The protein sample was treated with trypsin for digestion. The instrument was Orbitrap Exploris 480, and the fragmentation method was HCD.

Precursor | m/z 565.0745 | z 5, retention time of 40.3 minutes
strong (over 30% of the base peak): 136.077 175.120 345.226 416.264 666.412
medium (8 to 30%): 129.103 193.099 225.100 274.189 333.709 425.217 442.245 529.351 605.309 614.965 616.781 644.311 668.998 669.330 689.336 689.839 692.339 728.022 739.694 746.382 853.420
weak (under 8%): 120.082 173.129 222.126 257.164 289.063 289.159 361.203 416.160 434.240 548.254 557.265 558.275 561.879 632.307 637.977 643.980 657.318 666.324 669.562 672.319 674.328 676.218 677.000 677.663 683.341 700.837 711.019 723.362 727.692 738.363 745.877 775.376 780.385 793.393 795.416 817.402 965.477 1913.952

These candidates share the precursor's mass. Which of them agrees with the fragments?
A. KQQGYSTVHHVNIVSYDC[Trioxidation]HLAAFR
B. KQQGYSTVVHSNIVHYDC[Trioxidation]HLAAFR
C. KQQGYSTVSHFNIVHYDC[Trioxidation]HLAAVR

Selected: C, KQQGYSTVSHFNIVHYDC[Trioxidation]HLAAVR. Matched b and y fragment ions: 9 for A, 9 for B and 26 for C.

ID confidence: 90%
Assigned peaks:
- 120.082: immonium F
- 136.077: immonium Y
- 175.120: y1+
- 225.100: SH internal
- 257.164: b2+
- 274.189: y2+
- 289.063: C[Trioxidation]H internal
- 333.709: y6++
- 345.226: y3+
- 416.160: HYD internal
- 416.264: y4+
- 425.217: b4-NH3+
- 442.245: b4+
- 529.351: y5+
- 548.254: y9++
- 605.309: b5+
- 614.965: y15+++
- 616.781: y10++
- 632.307: b11++
- 643.980: y16+++
- 644.311: y16+++ isotope
- 657.318: y11-H2O++
- 666.324: y11++
- 666.412: y6+
- 668.998: b17+++
- 669.330: b17+++ isotope
- 674.328: b6-H2O+
- 677.000: y17+++
- 689.336: b12++
- 689.839: b12++ isotope
- 692.339: b6+
- 739.694: y19+++
- 745.877: b13++
- 746.382: b13++ isotope
- 775.376: b7-H2O+
- 793.393: b7+
- 795.416: b14++
- 817.402: y7+
- 853.420: y14++
- 965.477: y16++